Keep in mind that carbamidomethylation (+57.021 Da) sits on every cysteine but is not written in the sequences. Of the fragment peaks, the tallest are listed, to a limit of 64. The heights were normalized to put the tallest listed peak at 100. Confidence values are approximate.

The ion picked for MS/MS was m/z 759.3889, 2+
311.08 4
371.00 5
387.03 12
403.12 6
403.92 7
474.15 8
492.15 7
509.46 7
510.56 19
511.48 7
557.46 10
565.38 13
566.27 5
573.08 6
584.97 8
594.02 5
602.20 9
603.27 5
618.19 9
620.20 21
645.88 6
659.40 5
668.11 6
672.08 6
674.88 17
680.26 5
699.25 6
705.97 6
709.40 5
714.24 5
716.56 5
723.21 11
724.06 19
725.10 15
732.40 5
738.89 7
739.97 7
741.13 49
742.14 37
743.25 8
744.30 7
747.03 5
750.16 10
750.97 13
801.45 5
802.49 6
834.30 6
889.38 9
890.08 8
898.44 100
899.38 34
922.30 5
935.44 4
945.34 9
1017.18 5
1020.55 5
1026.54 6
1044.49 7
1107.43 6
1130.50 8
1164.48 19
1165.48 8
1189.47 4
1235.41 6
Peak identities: y5 = 573.08 | y8 +GGN = 801.45 | y9 +P = 898.44 | y11 +YQ = 1189.47 | y12²⁺ +Q = 659.40 | b4 = 492.15 | b5 +Q = 620.20 | b9 = 945.34 | b10 +V = 1044.49 | b3-H2O = 311.08 | b5-H2O = 602.20 | b6-H2O = 699.25 | y4 or b4-H2O = 474.15 | p-H2O²⁺ = 750.16 | y9+i = 899.38
Rank 1: LSQYQPGGNVGEIR
Assignment confidence: 99%
Competing matches: -
Molecular formula: C65H104N20O22; Cleavages seen: 7 of 13; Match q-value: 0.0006

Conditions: Proteolysis was carried out with trypsin. Fragmentation used: CID. The fragment scans are low resolution (about ±0.5 m/z).